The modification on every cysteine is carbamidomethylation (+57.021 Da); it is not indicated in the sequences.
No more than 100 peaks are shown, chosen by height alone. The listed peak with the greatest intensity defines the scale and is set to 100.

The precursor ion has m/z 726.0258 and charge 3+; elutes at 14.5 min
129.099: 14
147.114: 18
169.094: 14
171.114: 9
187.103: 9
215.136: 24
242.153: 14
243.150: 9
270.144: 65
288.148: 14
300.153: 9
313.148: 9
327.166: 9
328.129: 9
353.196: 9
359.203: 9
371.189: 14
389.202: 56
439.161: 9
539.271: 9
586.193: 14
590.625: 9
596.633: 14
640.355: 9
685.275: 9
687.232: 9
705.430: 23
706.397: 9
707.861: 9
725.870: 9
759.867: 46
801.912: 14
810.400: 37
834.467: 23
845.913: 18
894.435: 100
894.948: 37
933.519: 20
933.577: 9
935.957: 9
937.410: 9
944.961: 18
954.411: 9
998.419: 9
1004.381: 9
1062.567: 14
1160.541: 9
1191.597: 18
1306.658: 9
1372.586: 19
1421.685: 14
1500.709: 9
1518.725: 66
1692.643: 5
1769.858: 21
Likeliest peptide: SSITPATPDDEEVETSNKKK, probability 99%
Chemical formula: C90H150N24O38
Precursor error: +0.6 ppm
Bond coverage: 12 of 19
Observed mass: 2175.056 Da
Residues the ladder does not order: S1-I3, D10-E11, T15-K19
Fragment annotation: y1+ = 147.114, b3-H2O+ = 270.144, b4-H2O+ = 371.189, b4+ = 389.202, y6+ = 705.430, y13++ = 759.867, y14++ = 810.400, y7+ = 834.467, y15++ = 845.913, y16++ = 894.435, y8+ = 933.519, y17-H2O++ = 935.957, y17++ = 944.961, y9+ = 1062.567, y11+ = 1306.658, y12+ = 1421.685, y13-H2O+ = 1500.709, y13+ = 1518.725, y16-H2O+ = 1769.858

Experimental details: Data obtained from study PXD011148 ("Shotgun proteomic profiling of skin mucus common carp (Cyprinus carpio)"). The sample was sourced from Cyprinus carpio. Sample details: material: skin mucus; treatment: non-exposed control; group: non-exposed control. Proteolysis was carried out with trypsin. The measurements were made on TripleTOF 5600.